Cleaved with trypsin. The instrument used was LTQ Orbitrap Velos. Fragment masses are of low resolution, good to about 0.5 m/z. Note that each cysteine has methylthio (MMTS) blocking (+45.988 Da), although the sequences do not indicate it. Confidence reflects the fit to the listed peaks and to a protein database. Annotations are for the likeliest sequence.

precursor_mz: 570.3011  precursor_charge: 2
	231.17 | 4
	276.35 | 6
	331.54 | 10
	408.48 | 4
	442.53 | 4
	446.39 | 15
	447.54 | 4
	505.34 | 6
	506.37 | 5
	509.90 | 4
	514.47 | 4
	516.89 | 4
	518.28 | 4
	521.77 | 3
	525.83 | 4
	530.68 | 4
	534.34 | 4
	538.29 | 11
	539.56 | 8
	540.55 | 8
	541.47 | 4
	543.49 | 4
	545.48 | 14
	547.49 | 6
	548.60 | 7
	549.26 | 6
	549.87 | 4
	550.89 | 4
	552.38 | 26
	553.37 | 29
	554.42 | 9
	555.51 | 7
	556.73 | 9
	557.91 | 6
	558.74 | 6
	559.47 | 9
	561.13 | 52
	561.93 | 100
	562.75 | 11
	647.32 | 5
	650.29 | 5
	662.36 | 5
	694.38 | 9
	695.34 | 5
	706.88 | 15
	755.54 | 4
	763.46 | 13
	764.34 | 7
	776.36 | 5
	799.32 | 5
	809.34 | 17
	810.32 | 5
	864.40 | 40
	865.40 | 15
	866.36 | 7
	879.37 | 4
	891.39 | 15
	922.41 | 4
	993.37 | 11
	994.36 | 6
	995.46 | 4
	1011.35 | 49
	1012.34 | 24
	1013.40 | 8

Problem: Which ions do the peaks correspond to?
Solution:
446.39 → y4
662.36 → y6
763.46 → y7
864.40 → y8
1011.35 → y9
694.38 → b6
809.34 → b7
922.41 → b8
993.37 → b9
331.54 → y6^2 or y3
447.54 → y4 isotope
695.34 → b6 isotope
764.34 → y7 isotope
810.32 → b7 isotope
865.40 → y8 isotope
1012.34 → y9 isotope

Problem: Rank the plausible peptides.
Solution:
1. KFTTTDDLAK [very strong]

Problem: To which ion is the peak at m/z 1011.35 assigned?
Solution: m/z 1011.35 is assigned as y9, that is, the last 9 residues (FTTTDDLAK), charge 1+.

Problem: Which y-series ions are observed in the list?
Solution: y4, y6, y7, y8 and y9.

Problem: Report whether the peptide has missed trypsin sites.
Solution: Cleavage was missed after K1, for a total of 1.

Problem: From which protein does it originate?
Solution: Protein CDV3 homolog (BEMITA_LOCUS7751, A0A9P0ACH6), residues 21 to 30.